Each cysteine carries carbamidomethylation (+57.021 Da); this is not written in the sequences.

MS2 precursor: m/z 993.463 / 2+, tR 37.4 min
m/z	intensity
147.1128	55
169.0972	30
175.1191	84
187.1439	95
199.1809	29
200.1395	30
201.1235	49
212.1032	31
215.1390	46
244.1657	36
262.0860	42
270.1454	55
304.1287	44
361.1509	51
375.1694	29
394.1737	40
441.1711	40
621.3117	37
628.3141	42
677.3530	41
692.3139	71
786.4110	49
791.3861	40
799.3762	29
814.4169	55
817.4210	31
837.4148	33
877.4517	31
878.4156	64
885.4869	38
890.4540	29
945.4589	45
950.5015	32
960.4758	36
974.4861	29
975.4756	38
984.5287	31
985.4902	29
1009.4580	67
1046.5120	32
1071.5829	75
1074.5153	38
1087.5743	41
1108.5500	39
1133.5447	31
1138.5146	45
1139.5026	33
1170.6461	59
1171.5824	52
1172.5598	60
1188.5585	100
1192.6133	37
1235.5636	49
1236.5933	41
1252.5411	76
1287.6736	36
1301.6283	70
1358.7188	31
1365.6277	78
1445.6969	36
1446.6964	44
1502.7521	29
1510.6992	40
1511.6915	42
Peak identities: 175.1191: y1 +R, 692.3139: y6, 791.3861: y7 +V, 878.4156: y8 +S, 1009.4580: y9 +M, 1252.5411: y11 +NE, 1365.6277: y12 +L, 621.3117: b5, 628.3141: y6-64, 814.4169: y8-64, 945.4589: y9-64, 1301.6283: y12-64, 375.1694: int(M[Oxidation]NL)
Likeliest peptide: FVM[Oxidation]NLLNEMSVGM[Oxidation]QANR
Estimated probability: 99%
Lower-ranked matches: none in contention
Modifications: oxidation on M3 and oxidation on M13 | Molecular formula: C82H136N24O27S3 | Share of listed intensity explained: 26% | Bond coverage: 7 of 16 | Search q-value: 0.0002 | Measured neutral mass: 1984.911 Da

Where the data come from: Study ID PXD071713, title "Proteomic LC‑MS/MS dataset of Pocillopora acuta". The sample was sourced from Pocillopora acuta. Sample conditions: material: whole larvae (pool of 10); time: stage 4 settler. Digestion of the proteins employed trypsin. The instrument was Q Exactive HF, and the fragmentation method was HCD.